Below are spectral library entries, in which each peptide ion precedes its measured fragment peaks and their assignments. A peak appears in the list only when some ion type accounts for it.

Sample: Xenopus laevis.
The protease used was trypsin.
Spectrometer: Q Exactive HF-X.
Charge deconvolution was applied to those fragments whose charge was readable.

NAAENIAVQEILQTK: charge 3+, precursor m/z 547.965
101.071(4353) (immonium Q)
129.102(5771) (y1-H2O)
130.086(1731) (y1-NH3)
158.092(6670) (a2)
186.087(5845) (b2)
228.134(4268) (int(NI))
248.160(4746) (y2)
257.124(2405) (b3)
258.109(3340) (int(QE))
299.171(1663) (int(NIA))
315.129(2935) (int(AEN))
357.175(2268) (int(ENI))
358.207(2742) (y3-H2O)
359.191(2534) (y3-NH3)
371.191(1630) (int(QEI))
376.218(3582) (y3)
386.166(2072) (b4)
428.216(2423) (int(AENI))
483.182(1902) (b5-NH3)
489.302(8101) (y4)
500.209(6392) (b5)
596.266(3667) (b6-NH3)
602.386(7188) (y5)
613.293(8242) (b6)
667.301(5332) (b7-NH3)
684.330(3401) (b7)
731.428(10000) (y6)
841.479(4341) (y7-H2O)
842.461(5430) (y7-NH3)
859.487(8208) (y7)
958.553(4570) (y8)
Chance of being right: 99%

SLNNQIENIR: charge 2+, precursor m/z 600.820
101.071(915) (immonium Q)
102.055(669) (immonium E)
173.128(10000) (a2)
175.119(3581) (y1)
201.123(2915) (b2)
229.093(958) (int(NN))
288.203(686) (y2)
315.166(1101) (b3)
357.151(768) (int(NNQ))
402.246(1885) (y3)
412.182(575) (b4-NH3)
429.210(464) (b4)
531.288(6895) (y4)
540.241(434) (b5-NH3)
557.268(462) (b5)
644.372(6926) (y5)
755.407(2582) (y6-NH3)
772.430(3332) (y6)
869.449(680) (y7-NH3)
886.473(4562) (y7)
983.491(2306) (y8-NH3)
1000.515(6344) (y8)
Chance of being right: 99%